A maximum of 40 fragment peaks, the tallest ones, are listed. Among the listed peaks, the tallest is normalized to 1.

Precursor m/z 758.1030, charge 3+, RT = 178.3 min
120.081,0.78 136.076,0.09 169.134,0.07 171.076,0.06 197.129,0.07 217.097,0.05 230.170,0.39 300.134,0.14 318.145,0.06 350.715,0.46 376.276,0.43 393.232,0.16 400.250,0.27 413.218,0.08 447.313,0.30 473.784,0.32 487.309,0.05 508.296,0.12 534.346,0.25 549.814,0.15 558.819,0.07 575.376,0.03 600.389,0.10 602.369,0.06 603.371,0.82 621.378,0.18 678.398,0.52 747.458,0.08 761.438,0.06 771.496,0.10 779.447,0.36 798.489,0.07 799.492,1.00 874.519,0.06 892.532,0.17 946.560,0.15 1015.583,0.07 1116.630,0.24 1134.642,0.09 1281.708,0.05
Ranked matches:
1. [TMT6plex]-YPLPVFSTFVLTGSSAK[TMT6plex] (0.99)
PTMs: a TMT 6/10/11-plex tag on the N-terminus and a TMT 6/10/11-plex tag on K17 | Molecular formula: C103[13C]8H172N20[15N]2O28 | Calculated monoisotopic mass: 2271.2921 Da | Precursor mass error: -2.1 ppm | Intensity explained: 75% | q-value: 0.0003 | From protein: DENN domain-containing protein 4C (DENND4C, Q5VZ89) | Protein positions: 250-266 | Species: Homo sapiens | Observed mass: 2271.287 Da | Stretches of unproven order: P2-L3, P4-V5, S7-T8
Explained peaks: y1+ +K[TMT6plex] (376.276), y2+ +A (447.313), y3+ +S (534.346), y4+ +S (621.378), y5+ +G (678.398), y6+ +T (779.447), y7+ +L (892.532), b1+ +[TMT6plex]-Y (393.232), b3+ +PL (603.371), b5+ +PV (799.492), b6+ +F (946.560), b8+ +ST (1134.642), b9+ +F (1281.708), y6-H2O+ (761.438), y7-H2O+ (874.519), b7-H2O+ (1015.583), b8-H2O+ (1116.630), a3+ (575.376), a5+ (771.496), int. PV-CO (169.134), int. PV (197.129), imm. F (120.081), imm. Y (136.076), cleaved tag (230.170)

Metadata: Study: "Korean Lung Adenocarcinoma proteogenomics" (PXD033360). Organism of origin: Homo sapiens. Sample details: material: lung tissue; clinical group: never-smoker lung adenocarcinoma without EGFR or ALK alteration; extract: tryptic peptides, high-pH reversed-phase fraction, global proteome; fraction: 11. Enzyme: trypsin. Fragmentation by HCD; spectra measured on Q Exactive.